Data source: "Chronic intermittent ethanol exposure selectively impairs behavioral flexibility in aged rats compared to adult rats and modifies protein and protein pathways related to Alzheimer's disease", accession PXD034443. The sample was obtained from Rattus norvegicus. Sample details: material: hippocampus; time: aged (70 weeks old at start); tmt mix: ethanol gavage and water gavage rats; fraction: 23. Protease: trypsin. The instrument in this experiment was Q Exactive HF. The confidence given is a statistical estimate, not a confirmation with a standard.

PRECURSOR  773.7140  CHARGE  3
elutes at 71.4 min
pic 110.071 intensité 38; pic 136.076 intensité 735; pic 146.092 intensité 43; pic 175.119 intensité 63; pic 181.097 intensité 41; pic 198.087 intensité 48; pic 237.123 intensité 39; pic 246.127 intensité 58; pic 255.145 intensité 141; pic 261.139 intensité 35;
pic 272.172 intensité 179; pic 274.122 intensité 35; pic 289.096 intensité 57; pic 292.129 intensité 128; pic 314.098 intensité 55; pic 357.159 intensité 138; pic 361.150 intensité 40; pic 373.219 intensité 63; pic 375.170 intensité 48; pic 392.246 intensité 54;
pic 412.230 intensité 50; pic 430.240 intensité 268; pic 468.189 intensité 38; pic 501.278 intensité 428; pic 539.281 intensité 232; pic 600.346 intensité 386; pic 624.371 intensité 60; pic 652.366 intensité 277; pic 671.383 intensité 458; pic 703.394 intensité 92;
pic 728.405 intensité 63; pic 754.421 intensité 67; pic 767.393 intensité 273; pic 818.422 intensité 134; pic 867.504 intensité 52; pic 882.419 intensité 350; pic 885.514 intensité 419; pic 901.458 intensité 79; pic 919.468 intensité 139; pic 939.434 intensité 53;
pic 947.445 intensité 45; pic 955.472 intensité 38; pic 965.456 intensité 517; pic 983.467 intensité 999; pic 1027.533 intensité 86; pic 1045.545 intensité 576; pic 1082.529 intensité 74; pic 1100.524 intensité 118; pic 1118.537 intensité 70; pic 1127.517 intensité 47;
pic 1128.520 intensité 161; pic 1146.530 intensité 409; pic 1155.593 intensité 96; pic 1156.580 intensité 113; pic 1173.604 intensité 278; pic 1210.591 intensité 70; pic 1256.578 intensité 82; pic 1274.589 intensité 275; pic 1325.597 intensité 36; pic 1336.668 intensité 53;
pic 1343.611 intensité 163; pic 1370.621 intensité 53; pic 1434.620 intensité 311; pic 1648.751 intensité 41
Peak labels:
  136.076 Y immonium
  175.119 y1
  246.127 internal C(+57.02)L-CO
  255.145 y2-NH3
  272.172 y2
  274.122 internal C(+57.02)L
  289.096 internal QC(+57.02)
  292.129 internal YQ
  357.159 internal C(+57.02)LT-H2O
  373.219 y3
  375.170 internal C(+57.02)LT
  392.246 b1
  412.230 y4-H2O
  430.240 y4
  501.278 y5
  539.281 b2
  600.346 y6
  624.371 a3
  652.366 b3
  671.383 y7
  703.394 b4-CH4SO
  754.421 y8-H2O
  767.393 b4
  818.422 b5-CH4SO
  867.504 y9-H2O
  882.419 b5
  885.514 y9
  919.468 b6-CH4SO
  955.472 a6
  965.456 b6-H2O
  983.467 b6
  1027.533 y10-H2O
  1045.545 y10
  1082.529 b7-CH4SO
  1118.537 a7
  1128.520 b7-H2O
  1146.530 b7
  1155.593 y11-H2O
  1156.580 y11-NH3
  1173.604 y11
  1210.591 b8-CH4SO
  1256.578 b8-H2O
  1274.589 b8
  1336.668 y12
  1370.621 b9-CH4SO
  1434.620 b9
  1648.751 b11
Sequence: (+304.21)-SM(+15.99)IDDTYQC(+57.02)LTAVAGTPR
Match probability: 99%
Monoisotopic mass: 2318.1207 Da
Precursor error: -0.2 ppm
Intensity explained: 91%
Cleavages seen: 16 of 17
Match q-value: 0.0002
Source protein: Neurochondrin (Ncdn, O35095)
Species: Rattus norvegicus
Observed mass: 2318.120 Da
Order not fixed by the main ion series: L10-T11